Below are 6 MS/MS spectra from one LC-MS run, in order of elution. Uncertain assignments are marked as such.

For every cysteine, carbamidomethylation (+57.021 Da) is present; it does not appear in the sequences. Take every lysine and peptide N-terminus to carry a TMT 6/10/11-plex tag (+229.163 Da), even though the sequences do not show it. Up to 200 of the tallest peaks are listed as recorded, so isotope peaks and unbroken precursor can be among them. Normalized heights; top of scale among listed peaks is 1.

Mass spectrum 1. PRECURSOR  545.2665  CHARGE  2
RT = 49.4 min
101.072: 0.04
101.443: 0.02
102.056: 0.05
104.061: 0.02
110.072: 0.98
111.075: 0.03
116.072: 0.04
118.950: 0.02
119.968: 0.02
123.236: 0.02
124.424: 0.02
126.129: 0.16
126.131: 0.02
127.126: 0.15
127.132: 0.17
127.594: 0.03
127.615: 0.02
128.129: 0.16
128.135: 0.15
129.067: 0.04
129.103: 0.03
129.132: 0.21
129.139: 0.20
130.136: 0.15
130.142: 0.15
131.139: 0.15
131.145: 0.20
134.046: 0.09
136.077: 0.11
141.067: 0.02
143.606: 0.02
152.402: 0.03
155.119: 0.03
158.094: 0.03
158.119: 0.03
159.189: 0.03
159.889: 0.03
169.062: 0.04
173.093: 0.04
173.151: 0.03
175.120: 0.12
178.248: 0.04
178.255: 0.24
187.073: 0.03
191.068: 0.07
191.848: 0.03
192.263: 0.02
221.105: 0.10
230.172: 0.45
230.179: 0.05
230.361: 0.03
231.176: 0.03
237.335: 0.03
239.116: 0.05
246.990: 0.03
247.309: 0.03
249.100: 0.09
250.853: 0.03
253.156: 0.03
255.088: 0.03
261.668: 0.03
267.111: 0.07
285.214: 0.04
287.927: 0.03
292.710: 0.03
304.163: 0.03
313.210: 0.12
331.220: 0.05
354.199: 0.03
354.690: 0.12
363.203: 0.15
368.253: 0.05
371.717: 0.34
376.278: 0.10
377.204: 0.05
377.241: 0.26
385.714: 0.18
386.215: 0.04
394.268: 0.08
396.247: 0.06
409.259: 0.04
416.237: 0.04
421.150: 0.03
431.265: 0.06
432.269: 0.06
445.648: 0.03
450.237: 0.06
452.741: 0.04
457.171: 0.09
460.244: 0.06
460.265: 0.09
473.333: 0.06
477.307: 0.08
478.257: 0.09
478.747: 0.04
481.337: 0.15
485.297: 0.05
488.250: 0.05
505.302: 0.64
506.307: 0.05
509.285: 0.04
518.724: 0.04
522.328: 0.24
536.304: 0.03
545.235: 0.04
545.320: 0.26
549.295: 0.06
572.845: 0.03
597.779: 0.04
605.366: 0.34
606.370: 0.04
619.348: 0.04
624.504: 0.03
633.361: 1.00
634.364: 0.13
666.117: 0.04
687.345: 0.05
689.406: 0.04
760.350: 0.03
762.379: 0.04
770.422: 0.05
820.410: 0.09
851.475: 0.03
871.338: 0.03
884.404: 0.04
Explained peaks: 633.36 -> b3, 110.07 -> Imm-H, 505.30 -> b2, 230.17 -> whole tag, 605.37 -> a3, 377.24 -> b1, 129.13 -> reporter, 129.14 -> reporter, 131.15 -> reporter, 385.71 -> b4(2+), 127.13 -> reporter, 126.13 -> reporter, 128.13 -> reporter, 130.14 -> reporter, 128.14 -> reporter, 127.13 -> reporter, 131.14 -> reporter, 130.14 -> reporter, 634.36 -> b3 isotope, 134.05 -> y1, 249.10 -> internal HE-H2O, 457.17 -> y4, 477.31 -> a2, 267.11 -> internal HE, 191.07 -> y2, 450.24 -> b5(2+), 239.12 -> internal HE-CO, 506.31 -> b2 isotope, 770.42 -> b4, 102.06 -> Imm-E, 377.20 -> b4-NH3(2+), 478.75 -> b6(2+), 386.22 -> b4(2+) isotope, 101.07 -> Imm-Q, 606.37 -> a3 isotope, 169.06 -> internal EG-H2O, 231.18 -> whole tag isotope, 187.07 -> internal EG, 111.08 -> Imm-H isotope, 126.13 -> reporter
Match: FQQHEGD 90%

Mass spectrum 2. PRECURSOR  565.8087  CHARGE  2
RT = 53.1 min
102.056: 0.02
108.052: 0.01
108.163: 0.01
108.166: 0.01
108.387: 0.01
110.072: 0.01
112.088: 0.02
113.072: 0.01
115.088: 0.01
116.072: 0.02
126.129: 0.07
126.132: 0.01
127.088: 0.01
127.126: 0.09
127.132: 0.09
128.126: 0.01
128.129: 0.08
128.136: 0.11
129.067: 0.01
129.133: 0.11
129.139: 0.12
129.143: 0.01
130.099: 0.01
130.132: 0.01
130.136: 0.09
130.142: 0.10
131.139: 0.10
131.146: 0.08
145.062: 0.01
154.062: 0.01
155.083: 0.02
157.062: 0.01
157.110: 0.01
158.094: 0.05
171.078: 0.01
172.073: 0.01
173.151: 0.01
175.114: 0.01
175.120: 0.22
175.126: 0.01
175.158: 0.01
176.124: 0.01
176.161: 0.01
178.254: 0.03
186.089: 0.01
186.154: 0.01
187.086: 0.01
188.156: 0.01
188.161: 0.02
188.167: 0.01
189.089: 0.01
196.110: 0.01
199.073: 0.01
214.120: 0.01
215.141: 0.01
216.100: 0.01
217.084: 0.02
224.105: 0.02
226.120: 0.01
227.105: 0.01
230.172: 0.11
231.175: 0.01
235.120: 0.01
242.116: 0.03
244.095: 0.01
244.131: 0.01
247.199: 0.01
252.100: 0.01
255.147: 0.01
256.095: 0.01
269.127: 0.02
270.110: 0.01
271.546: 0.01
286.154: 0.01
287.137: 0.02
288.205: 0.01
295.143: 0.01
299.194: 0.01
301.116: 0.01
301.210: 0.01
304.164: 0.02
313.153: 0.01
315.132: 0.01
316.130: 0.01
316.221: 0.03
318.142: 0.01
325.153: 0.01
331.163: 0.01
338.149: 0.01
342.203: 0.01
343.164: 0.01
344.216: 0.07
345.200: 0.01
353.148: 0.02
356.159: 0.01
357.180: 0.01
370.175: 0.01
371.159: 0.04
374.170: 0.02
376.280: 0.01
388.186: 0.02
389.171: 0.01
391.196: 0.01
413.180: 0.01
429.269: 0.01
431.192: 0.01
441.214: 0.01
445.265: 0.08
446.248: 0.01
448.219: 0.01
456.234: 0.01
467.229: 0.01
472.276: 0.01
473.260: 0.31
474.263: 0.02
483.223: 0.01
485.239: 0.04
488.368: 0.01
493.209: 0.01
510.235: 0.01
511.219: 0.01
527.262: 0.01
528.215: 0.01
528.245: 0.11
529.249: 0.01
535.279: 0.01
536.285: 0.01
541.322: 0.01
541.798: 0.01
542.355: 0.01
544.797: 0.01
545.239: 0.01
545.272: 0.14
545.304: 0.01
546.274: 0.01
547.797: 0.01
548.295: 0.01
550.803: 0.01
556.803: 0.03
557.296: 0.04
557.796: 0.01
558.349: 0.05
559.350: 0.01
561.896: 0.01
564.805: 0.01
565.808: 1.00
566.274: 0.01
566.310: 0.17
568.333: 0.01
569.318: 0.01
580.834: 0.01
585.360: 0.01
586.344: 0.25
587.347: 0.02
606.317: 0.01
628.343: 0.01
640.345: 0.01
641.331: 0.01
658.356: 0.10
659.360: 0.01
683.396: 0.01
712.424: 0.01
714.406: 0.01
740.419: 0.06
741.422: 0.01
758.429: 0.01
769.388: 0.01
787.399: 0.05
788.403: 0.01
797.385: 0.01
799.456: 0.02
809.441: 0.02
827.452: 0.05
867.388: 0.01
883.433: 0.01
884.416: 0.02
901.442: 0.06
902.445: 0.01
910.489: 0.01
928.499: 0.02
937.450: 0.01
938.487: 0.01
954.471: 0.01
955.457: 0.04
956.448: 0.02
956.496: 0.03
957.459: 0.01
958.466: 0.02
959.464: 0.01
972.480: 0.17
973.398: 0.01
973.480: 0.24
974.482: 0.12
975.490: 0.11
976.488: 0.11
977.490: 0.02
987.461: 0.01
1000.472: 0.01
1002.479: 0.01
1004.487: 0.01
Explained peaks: 565.81 -> prec(2+), 473.26 -> b2, 586.34 -> b3, 175.12 -> y1, 566.31 -> prec(2+) isotope, 545.27 -> y5, 129.14 -> reporter, 230.17 -> whole tag, 128.14 -> reporter, 129.13 -> reporter, 528.25 -> y5-NH3, 131.14 -> reporter, 658.36 -> y6, 130.14 -> reporter, 127.13 -> reporter, 130.14 -> reporter, 127.13 -> reporter, 128.13 -> reporter, 131.15 -> reporter, 445.27 -> a2, 344.22 -> b1, 126.13 -> reporter, 740.42 -> b5, 558.35 -> a3, 158.09 -> y1-NH3, 827.45 -> b6, 787.40 -> y7, 557.30 -> prec-NH3(2+), 371.16 -> internal PGSE, 556.80 -> prec-H2O(2+), 956.50 -> b7, 242.12 -> internal PGS, 316.22 -> a1, 155.08 -> internal PG, 224.11 -> internal PGS-H2O, 112.09 -> Imm-R-NH3, 287.14 -> y2-NH3, 799.46 -> a6, 217.08 -> internal SE, 928.50 -> a7, 809.44 -> b6-H2O, 587.35 -> b3 isotope, 474.26 -> b2 isotope, 304.16 -> y2, 374.17 -> y3-NH3, 102.06 -> Imm-E, 546.27 -> y5 isotope, 189.09 -> internal SE-CO, 448.22 -> y4, 641.33 -> y6-NH3, 431.19 -> y4-NH3, 683.40 -> b4, 659.36 -> y6 isotope, 640.35 -> y6-H2O, 557.80 -> prec-NH3(2+) isotope, 529.25 -> y5-NH3 isotope, 569.32 -> b3-NH3, 527.26 -> y5-H2O, 391.20 -> y3, 769.39 -> y7-H2O, 741.42 -> b5 isotope, 712.42 -> a5, 568.33 -> b3-H2O, 938.49 -> b7-H2O, 788.40 -> y7 isotope, 157.11 -> y1-H2O, 129.14 -> reporter, 199.07 -> internal SE-H2O, 559.35 -> a3 isotope, 456.23 -> b2-NH3, 216.10 -> y4-NH3(2+), 176.12 -> y1 isotope, 128.13 -> reporter, 231.18 -> whole tag isotope, 127.09 -> internal PG-CO, 286.15 -> y2-H2O, 145.06 -> internal GS, 130.13 -> reporter, 126.13 -> reporter
Match: NQ[Deamidated]LPGSER 99%

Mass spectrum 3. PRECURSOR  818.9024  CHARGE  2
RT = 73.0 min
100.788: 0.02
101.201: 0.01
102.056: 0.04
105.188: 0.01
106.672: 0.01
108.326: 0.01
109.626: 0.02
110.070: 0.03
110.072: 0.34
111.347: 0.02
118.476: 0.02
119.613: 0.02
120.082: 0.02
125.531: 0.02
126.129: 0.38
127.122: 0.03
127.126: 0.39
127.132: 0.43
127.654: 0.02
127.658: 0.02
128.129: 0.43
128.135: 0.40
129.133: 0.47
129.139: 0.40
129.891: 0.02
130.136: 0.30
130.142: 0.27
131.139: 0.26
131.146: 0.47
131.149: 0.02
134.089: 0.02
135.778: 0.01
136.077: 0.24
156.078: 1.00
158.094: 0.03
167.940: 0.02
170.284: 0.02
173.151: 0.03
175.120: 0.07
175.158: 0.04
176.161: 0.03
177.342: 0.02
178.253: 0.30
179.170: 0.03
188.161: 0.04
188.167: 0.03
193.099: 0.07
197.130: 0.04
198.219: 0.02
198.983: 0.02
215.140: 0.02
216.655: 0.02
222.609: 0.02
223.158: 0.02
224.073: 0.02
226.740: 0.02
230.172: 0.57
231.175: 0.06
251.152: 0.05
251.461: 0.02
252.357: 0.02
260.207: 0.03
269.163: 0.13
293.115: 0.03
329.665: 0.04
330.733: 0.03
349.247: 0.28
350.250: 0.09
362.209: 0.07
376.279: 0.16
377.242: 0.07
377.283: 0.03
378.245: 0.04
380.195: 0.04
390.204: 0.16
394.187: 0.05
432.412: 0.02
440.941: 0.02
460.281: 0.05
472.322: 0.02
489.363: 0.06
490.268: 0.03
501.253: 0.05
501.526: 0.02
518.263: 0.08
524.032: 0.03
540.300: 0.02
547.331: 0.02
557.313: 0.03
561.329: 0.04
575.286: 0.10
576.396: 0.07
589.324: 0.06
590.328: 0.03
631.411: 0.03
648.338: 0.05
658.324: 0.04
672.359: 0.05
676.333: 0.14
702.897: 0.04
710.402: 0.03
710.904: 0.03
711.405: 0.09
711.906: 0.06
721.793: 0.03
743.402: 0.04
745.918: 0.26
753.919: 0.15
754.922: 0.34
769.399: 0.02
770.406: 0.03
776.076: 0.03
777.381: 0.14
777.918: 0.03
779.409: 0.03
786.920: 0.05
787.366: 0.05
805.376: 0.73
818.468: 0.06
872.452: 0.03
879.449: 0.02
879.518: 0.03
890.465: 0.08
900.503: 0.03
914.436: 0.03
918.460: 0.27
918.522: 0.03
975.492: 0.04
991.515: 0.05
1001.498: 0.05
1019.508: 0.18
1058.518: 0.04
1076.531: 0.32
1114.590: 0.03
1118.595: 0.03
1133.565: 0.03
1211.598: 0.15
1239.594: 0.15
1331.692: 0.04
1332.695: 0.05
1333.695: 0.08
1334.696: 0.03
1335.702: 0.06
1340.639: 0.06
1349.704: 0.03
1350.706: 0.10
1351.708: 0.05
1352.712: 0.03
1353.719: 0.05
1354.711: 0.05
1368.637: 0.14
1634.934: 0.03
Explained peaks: 156.08 -> y1, 805.38 -> b5, 230.17 -> whole tag, 131.15 -> reporter, 129.13 -> reporter, 128.13 -> reporter, 127.13 -> reporter, 128.14 -> reporter, 129.14 -> reporter, 127.13 -> reporter, 126.13 -> reporter, 110.07 -> Imm-H, 1076.53 -> b8, 130.14 -> reporter, 130.14 -> reporter, 918.46 -> b6, 131.14 -> reporter, 136.08 -> Imm-Y, 1019.51 -> b7, 390.20 -> b1, 1211.60 -> a9, 1239.59 -> b9, 777.38 -> a5, 1368.64 -> b10, 676.33 -> b4, 269.16 -> y2, 575.29 -> b3, 890.47 -> a6, 518.26 -> b2, 362.21 -> a1, 231.18 -> whole tag isotope, 1340.64 -> a10, 648.34 -> a4, 991.52 -> a7, 251.15 -> y2-H2O, 787.37 -> b5-H2O, 1001.50 -> b7-H2O, 197.13 -> internal IT-H2O, 1058.52 -> b8-H2O, 658.32 -> b4-H2O, 102.06 -> Imm-E, 380.20 -> y3-H2O, 490.27 -> a2, 293.12 -> internal YE, 127.12 -> reporter, 215.14 -> internal IT, 131.15 -> reporter
Match: CQGTEITGYEIH 99%

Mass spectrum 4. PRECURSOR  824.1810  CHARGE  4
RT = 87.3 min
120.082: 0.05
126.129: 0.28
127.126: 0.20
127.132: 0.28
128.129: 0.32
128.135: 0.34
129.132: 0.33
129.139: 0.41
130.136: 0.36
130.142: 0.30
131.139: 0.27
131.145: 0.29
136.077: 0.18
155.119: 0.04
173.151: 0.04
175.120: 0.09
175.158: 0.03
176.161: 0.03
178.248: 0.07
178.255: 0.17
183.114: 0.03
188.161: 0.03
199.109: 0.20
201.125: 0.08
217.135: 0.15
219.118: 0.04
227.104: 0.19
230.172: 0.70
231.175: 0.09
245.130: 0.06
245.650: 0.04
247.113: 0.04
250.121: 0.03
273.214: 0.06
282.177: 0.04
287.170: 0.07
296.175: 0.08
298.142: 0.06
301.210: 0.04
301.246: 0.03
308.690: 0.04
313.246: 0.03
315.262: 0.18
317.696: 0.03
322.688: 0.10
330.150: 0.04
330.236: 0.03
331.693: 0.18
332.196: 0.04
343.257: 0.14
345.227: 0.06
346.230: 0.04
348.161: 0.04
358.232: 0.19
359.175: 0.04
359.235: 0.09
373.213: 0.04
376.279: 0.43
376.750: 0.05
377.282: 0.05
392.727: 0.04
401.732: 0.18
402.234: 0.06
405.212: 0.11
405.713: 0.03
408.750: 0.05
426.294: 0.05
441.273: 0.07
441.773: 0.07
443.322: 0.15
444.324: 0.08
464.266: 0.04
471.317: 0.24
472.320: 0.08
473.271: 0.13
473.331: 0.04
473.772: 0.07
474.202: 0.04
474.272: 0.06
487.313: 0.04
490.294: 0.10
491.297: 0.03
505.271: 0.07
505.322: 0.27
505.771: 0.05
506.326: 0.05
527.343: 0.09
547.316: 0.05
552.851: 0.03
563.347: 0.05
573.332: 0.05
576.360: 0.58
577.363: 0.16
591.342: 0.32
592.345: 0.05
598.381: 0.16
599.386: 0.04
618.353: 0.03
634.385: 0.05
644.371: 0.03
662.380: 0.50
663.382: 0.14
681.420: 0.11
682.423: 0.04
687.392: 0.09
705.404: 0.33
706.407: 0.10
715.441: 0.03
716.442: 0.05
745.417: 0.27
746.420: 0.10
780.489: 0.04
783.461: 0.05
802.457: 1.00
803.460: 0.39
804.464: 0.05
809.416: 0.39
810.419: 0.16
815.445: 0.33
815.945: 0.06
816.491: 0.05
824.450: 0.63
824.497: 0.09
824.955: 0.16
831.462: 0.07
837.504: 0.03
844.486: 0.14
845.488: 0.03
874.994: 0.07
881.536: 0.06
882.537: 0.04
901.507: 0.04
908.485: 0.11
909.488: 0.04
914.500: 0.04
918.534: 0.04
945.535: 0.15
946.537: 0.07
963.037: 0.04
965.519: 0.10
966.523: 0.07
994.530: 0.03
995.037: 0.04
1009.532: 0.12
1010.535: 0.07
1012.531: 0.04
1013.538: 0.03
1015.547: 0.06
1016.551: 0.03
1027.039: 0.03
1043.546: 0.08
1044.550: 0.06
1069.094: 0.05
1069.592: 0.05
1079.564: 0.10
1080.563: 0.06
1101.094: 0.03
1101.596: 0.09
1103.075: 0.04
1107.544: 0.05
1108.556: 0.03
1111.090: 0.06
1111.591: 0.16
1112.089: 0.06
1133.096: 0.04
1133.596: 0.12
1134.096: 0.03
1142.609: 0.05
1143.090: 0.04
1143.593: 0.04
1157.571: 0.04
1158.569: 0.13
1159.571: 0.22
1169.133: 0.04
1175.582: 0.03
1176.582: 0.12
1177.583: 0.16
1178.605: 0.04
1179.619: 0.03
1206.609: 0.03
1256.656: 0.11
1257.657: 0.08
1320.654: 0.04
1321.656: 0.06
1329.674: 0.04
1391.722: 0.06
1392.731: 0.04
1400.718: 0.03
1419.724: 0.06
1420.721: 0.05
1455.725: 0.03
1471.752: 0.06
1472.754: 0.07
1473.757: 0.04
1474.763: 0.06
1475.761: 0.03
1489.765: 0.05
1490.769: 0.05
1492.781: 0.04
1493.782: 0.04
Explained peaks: 802.46 -> y5, 230.17 -> whole tag, 576.36 -> y3, 376.28 -> y1, 129.14 -> reporter, 809.42 -> b5, 803.46 -> y5 isotope, 130.14 -> reporter, 128.14 -> reporter, 129.13 -> reporter, 705.40 -> y4, 128.13 -> reporter, 130.14 -> reporter, 131.15 -> reporter, 126.13 -> reporter, 127.13 -> reporter, 505.32 -> y2, 131.14 -> reporter, 127.13 -> reporter, 315.26 -> a1, 136.08 -> Imm-Y, 401.73 -> y5(2+), 810.42 -> b5 isotope, 577.36 -> y3 isotope, 1111.59 -> y15-CH4SO(2+) isotope, 343.26 -> b1, 1009.53 -> b7, 908.49 -> b6, 706.41 -> y4 isotope, 965.52 -> y6, 1079.56 -> y7, 231.18 -> whole tag isotope, 687.39 -> y4-H2O, 966.52 -> y6 isotope, 1010.54 -> b7 isotope, 831.46 -> internal PFNDK, 1111.09 -> y15-CH4SO(2+), 1080.56 -> y7 isotope, 298.14 -> internal PEA, 402.23 -> y5(2+) isotope, 1112.09 -> y15-CH4SO(2+) 2nd isotope, 506.33 -> y2 isotope, 377.28 -> y1 isotope, 804.46 -> y5 2nd isotope, 120.08 -> Imm-F, 909.49 -> b6 isotope, 1143.59 -> y15(2+) isotope, 487.31 -> y2-H2O, 392.73 -> y5-H2O(2+), 359.18 -> internal PFN, 474.20 -> internal PFND, 1143.09 -> y15(2+)
Match: IM[Dioxidation]TAMVTPFNDKM[Oxidation]EVNYPEAEK 45% or IMTAM[Dioxidation]VTPFNDKM[Oxidation]EVNYPEAEK 35% or IM[Dioxidation]TAMVTP[Oxidation]FNDKMEVNYPEAEK 5%
Same sequence; the site is what is uncertain.

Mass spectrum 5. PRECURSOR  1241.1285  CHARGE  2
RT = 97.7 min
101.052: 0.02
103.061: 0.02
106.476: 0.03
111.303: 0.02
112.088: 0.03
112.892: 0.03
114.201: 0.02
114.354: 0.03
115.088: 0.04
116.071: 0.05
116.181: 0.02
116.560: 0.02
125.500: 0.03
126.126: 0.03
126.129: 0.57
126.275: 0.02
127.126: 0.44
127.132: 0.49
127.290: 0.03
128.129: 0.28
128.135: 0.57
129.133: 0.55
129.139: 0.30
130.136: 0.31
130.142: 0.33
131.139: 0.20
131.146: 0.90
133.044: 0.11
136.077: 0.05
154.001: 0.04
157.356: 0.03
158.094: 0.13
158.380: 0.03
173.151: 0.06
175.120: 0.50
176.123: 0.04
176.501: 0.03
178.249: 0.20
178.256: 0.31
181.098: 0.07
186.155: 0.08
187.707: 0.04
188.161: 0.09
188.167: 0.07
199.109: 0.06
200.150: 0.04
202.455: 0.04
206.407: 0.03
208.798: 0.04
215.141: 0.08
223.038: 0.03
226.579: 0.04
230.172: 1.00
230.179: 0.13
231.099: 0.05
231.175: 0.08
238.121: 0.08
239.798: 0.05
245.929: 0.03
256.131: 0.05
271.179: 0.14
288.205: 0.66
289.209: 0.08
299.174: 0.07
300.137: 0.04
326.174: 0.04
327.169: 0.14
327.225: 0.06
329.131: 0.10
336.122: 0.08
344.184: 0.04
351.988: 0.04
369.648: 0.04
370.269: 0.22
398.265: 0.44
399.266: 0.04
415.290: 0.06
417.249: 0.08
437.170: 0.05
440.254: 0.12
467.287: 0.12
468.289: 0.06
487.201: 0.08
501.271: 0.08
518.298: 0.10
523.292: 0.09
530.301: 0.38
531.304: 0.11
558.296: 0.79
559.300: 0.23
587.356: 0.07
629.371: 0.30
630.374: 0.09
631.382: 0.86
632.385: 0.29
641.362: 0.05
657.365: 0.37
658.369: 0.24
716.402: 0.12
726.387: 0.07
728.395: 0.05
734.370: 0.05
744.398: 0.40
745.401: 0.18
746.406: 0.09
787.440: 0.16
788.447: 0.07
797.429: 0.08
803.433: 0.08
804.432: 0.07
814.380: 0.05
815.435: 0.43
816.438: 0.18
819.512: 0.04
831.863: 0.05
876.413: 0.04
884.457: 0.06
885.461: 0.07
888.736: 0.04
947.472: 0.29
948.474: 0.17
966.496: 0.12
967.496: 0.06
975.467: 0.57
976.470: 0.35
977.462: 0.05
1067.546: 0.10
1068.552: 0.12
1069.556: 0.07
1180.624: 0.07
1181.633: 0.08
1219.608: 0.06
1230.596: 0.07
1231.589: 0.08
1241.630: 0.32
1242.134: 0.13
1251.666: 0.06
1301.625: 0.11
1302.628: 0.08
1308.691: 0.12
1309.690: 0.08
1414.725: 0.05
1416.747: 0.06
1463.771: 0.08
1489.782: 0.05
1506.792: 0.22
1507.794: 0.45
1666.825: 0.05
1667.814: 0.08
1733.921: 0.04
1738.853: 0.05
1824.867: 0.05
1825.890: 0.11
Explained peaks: 230.17 -> whole tag, 131.15 -> reporter, 631.38 -> y5, 558.30 -> b3, 288.21 -> y2, 975.47 -> b7, 126.13 -> reporter, 128.14 -> reporter, 129.13 -> reporter, 175.12 -> y1, 127.13 -> reporter, 398.27 -> b2, 127.13 -> reporter, 815.44 -> b6, 744.40 -> b5, 530.30 -> a3, 657.37 -> b4, 976.47 -> b7 isotope, 130.14 -> reporter, 130.14 -> reporter, 629.37 -> a4, 129.14 -> reporter, 632.39 -> y5 isotope, 947.47 -> a7, 128.13 -> reporter, 658.37 -> b4 isotope, 559.30 -> b3 isotope, 1506.79 -> y14, 370.27 -> a2, 131.14 -> reporter, 816.44 -> b6 isotope, 745.40 -> b5 isotope, 948.47 -> a7 isotope, 787.44 -> a6, 271.18 -> y2-NH3, 327.17 -> internal PTGA, 158.09 -> y1-NH3, 716.40 -> a5, 1308.69 -> y12, 966.50 -> y8, 440.25 -> internal PTGAL, 1068.55 -> y9 isotope, 1301.63 -> b11, 133.04 -> Imm-C(cam), 531.30 -> a3 isotope, 518.30 -> y4, 329.13 -> internal ACP, 1067.55 -> y9, 630.37 -> a4 isotope, 746.41 -> b5 2nd isotope, 797.43 -> b6-H2O, 1231.59 -> b10 isotope, 231.18 -> whole tag isotope, 803.43 -> y7, 1302.63 -> b11 isotope, 501.27 -> y4-NH3, 336.12 -> internal YGD, 289.21 -> y2 isotope, 1309.69 -> y12 isotope, 417.25 -> y3, 238.12 -> internal PTG-H2O, 1181.63 -> y10 isotope, 215.14 -> internal LT, 1230.60 -> b10, 726.39 -> b5-H2O, 788.45 -> a6 isotope, 1069.56 -> y9 2nd isotope, 1180.62 -> y10, 804.43 -> y7 isotope, 181.10 -> internal PT-H2O, 967.50 -> y8 isotope, 327.23 -> b1, 1251.67 -> y11, 199.11 -> internal PT, 231.10 -> internal TE, 1414.73 -> b12, 1666.83 -> y15, 256.13 -> internal PTG, 437.17 -> internal TYGD, 728.40 -> y6-H2O, 136.08 -> Imm-Y, 399.27 -> b2 isotope, 344.18 -> internal ITE, 326.17 -> internal ITE-H2O, 176.12 -> y1 isotope, 112.09 -> Imm-R-NH3, 126.13 -> reporter
Match: PACVSACPTGALTYGDITELR 99%

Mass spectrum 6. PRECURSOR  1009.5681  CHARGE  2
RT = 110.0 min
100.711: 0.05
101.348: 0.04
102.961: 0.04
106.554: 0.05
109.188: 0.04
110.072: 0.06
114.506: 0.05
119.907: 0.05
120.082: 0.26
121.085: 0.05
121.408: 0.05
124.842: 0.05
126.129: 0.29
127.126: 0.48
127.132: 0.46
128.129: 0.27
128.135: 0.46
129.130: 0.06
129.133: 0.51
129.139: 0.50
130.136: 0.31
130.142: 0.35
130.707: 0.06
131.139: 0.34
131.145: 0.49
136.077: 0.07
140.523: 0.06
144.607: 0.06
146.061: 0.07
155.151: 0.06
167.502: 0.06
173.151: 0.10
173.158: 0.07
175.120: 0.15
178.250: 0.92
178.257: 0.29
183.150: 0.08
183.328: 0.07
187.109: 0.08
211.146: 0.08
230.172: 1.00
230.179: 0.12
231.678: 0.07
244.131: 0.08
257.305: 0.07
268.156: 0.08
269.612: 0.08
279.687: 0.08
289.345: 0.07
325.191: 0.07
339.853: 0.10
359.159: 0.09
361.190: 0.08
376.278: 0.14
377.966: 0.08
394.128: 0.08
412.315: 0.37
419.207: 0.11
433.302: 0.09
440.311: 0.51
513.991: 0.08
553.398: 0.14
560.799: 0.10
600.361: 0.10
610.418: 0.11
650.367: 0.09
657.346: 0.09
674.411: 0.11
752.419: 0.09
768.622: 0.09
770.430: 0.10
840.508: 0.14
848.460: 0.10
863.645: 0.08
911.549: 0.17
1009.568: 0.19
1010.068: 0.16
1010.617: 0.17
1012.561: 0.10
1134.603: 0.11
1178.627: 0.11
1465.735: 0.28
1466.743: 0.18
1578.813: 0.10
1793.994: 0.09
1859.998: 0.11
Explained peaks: 230.17 -> whole tag, 129.13 -> reporter, 440.31 -> b2, 129.14 -> reporter, 131.15 -> reporter, 127.13 -> reporter, 127.13 -> reporter, 128.14 -> reporter, 412.32 -> a2, 130.14 -> reporter, 131.14 -> reporter, 130.14 -> reporter, 126.13 -> reporter, 1465.74 -> y13, 128.13 -> reporter, 120.08 -> Imm-F, 1009.57 -> prec(2+), 1466.74 -> y13 isotope, 911.55 -> b7, 1010.07 -> prec(2+) isotope, 175.12 -> y1, 840.51 -> b6, 553.40 -> b3, 1178.63 -> y10, 610.42 -> b4, 419.21 -> y3-NH3, 1578.81 -> y14, 650.37 -> y5, 359.16 -> internal QET, 129.13 -> reporter, 121.09 -> Imm-F isotope
Match: PIIGETAVQETLTNFR 90%

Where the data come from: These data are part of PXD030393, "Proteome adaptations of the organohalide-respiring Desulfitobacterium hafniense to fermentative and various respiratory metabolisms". Source species: Desulfitobacterium hafniense DCB-2. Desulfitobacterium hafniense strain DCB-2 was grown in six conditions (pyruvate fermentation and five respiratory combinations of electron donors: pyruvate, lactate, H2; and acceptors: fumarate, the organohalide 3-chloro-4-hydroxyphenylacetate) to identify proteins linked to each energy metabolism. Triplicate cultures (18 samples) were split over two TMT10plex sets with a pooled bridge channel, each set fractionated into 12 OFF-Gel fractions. Sample conditions: strain: DCB-2; material: cells; extract: OFF-Gel peptide fraction; fraction: 02. Protease for the digest: trypsin. Instrument: Orbitrap Fusion Lumos, HCD.